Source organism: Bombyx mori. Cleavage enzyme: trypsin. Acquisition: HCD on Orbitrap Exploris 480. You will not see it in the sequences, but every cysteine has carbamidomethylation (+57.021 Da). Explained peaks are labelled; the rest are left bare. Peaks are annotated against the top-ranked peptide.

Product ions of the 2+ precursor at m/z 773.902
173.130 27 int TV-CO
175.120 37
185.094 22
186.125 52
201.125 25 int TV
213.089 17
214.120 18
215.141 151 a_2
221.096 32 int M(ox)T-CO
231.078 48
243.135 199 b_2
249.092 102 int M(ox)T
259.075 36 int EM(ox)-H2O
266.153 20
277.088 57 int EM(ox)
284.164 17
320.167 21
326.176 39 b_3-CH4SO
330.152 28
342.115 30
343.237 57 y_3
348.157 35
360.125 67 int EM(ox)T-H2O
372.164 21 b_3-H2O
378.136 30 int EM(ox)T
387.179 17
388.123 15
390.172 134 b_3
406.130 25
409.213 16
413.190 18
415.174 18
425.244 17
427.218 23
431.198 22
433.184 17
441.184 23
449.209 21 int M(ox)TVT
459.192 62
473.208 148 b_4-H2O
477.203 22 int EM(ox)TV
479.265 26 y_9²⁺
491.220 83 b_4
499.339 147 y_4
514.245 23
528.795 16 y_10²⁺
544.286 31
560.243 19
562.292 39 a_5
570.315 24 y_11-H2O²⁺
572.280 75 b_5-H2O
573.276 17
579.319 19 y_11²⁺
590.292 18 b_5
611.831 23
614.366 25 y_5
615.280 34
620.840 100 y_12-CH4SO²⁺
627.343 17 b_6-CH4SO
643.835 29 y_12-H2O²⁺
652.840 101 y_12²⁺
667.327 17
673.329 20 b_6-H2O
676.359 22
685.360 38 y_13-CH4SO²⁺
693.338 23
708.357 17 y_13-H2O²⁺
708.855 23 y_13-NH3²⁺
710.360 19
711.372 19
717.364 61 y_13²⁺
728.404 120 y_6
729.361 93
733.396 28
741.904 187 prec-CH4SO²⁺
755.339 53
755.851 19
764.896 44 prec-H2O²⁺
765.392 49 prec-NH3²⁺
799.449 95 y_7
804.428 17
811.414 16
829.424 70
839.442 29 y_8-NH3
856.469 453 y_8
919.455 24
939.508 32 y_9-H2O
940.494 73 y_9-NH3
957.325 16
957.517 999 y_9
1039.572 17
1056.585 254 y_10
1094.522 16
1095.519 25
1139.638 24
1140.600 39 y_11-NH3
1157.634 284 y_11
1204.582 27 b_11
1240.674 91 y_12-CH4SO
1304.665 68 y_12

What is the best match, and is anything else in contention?
IEM(ox)TVTGANDRPVK - 99%